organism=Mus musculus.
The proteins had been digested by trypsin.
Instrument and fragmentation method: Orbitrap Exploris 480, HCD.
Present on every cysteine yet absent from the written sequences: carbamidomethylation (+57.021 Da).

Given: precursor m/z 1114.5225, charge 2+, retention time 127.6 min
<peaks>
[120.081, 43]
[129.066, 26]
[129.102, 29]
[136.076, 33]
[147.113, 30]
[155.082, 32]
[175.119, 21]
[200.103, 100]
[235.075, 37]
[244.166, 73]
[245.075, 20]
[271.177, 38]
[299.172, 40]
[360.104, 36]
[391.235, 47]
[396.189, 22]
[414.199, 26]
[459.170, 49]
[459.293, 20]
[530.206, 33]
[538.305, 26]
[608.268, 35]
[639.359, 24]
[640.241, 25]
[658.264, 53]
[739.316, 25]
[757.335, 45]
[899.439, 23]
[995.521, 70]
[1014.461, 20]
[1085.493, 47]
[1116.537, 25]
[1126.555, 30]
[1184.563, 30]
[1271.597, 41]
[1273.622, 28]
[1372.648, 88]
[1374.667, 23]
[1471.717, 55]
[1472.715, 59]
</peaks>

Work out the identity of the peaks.
y1 +K at 147.113, y2 +P at 244.166, y3 +F at 391.235, y4 +F at 538.305, y5 +T at 639.359, y7 +EM at 899.439, y8 +D at 1014.461, y9 +A at 1085.493, y10 +V at 1184.563, y11 +S at 1271.597, y12 +T at 1372.648, y13 +V at 1471.717, b2 +GA at 129.066, b3 +A at 200.103, b4 +V at 299.172, b5 +D at 414.199, b7 +ED at 658.264, b8 +V at 757.335, y1-H2O at 129.102, b5-H2O at 396.189, b8-H2O at 739.316, a4 at 271.177, internal DE at 245.075, internal DED at 360.104, internal VDED at 459.170, imm. F at 120.081, y13 iso1 at 1472.715

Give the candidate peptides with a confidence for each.
#1 GAAVDEDVVTSVADEMTFFPK: 0.99